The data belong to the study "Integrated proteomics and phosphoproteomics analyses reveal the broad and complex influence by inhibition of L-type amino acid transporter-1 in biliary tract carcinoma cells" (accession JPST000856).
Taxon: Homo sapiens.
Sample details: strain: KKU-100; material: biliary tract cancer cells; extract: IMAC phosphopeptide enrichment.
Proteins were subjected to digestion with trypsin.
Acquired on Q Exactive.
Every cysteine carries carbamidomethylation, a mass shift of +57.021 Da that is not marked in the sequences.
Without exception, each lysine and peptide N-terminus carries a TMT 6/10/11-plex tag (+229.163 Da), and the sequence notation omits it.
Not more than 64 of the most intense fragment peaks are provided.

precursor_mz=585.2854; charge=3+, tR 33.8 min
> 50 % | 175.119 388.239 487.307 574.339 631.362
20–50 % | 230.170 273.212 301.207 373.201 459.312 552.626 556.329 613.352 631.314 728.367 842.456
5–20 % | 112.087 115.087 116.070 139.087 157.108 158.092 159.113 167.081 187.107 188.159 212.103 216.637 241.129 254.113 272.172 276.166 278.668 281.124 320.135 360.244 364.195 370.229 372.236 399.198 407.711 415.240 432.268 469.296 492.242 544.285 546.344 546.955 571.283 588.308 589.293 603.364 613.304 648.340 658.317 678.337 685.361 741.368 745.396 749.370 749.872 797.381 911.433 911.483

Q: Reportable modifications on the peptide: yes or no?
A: Yes, the peptide bears phosphorylation on S8.

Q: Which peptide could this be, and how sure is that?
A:
1. ASVSGPNS(+79.97)PSETRR [secure]

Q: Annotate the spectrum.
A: Imm-R-NH3 112.087 | y1-H2O 157.108 | y1-NH3 158.092 | int(SV-CO) 159.113 | y1 175.119 | int(SV) 187.107 | int(PN) 212.103 | y3(2+) 216.637 | intact tag 230.170 | a1 273.212 | b1 301.207 | a2 360.244 | y6-H2O(2+) 364.195 | b2-H2O 370.229 | y6(2+) 373.201 | b2 388.239 | y7-H3PO4(2+) 407.711 | y3-NH3 415.240 | y3 432.268 | a3 459.312 | b3-H2O 469.296 | b3 487.307 | y4-NH3 544.285 | a4 546.344 | p-H3PO4(3+) 552.626 | b4-H2O 556.329 | int(PSETR) 571.283 | b4 574.339 | a5 603.364 | b5-H2O 613.352 | y5-NH3 631.314 | b5 631.362 | y5 648.340 | y13-H3PO4(2+) 678.337 | y6-NH3 728.367 | y6 745.396 | b7 842.456 | b8-H3PO4 911.483

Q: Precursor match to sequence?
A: The calculated m/z is 585.2859, so the error is -0.9 ppm.

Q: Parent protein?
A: E3 ubiquitin-protein ligase Midline-1 (MID1, O15344), residues 89 to 102.

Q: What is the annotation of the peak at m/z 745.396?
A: m/z: 745.396 | Ion: y6 | Description: the last 6 residues (PSETRR), charge 1+

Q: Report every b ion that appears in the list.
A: b1, b2, b3, b4, b5 and b7.